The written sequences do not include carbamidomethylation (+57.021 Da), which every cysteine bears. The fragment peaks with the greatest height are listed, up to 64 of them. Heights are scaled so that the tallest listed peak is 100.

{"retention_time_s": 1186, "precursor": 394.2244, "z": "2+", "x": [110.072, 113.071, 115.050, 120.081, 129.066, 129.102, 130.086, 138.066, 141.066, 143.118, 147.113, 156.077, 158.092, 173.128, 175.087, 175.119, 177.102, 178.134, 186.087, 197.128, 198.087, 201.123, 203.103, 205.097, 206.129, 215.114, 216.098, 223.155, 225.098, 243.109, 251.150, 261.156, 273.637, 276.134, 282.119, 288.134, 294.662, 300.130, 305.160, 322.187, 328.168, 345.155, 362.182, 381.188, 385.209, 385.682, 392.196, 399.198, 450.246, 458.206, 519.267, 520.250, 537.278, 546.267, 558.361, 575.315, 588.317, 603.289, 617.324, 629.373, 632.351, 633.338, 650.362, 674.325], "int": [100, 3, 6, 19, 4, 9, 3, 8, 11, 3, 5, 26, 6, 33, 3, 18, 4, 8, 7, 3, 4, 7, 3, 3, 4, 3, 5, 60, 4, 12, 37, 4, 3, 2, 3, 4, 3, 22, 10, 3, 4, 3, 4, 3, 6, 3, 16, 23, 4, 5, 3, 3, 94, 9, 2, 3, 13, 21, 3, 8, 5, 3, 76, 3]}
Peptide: GNQSLIR, likely, 75%; alternatively other, unlikely, 25%
Annotation: 175.119 y1, 300.130 b3, 158.092 y1-17, 282.119 b3-18

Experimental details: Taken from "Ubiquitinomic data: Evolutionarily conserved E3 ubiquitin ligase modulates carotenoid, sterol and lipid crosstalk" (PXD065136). Sample species: Phaffia rhodozyma. Sample conditions: strain: CBS 6938; genotype: wild type; material: cells; time: 12 h culture; extract: K-ε-GG ubiquitin remnant peptide enrichment. Protease: trypsin. Spectra were acquired by HCD fragmentation; the instrument was Q Exactive HF-X.